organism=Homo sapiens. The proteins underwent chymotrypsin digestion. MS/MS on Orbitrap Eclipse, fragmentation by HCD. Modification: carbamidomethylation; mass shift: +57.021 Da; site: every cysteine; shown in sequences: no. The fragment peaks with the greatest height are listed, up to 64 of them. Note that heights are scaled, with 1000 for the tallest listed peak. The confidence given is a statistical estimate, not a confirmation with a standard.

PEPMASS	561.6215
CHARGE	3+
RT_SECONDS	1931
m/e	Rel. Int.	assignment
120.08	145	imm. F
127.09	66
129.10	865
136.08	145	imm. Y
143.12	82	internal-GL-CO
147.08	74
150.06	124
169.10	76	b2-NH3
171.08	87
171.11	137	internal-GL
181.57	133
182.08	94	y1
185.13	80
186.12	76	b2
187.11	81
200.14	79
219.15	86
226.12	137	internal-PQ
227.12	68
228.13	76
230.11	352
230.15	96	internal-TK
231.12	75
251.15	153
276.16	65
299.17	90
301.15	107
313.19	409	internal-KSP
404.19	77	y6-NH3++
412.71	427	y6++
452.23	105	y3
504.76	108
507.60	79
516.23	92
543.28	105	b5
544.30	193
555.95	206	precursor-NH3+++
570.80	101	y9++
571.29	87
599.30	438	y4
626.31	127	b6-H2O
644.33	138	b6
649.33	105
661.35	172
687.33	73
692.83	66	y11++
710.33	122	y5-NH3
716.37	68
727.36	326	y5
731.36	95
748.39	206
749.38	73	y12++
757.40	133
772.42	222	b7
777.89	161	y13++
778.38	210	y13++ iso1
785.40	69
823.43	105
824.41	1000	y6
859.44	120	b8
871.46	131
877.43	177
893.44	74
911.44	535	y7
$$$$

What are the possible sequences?
- KGLEDTKSPQFNRY [near certain]

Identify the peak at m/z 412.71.
Peak m/z 412.71 -> y6++: the last 6 residues (PQFNRY), charge 2+.

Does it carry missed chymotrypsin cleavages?
2 missed, following L3 and F11.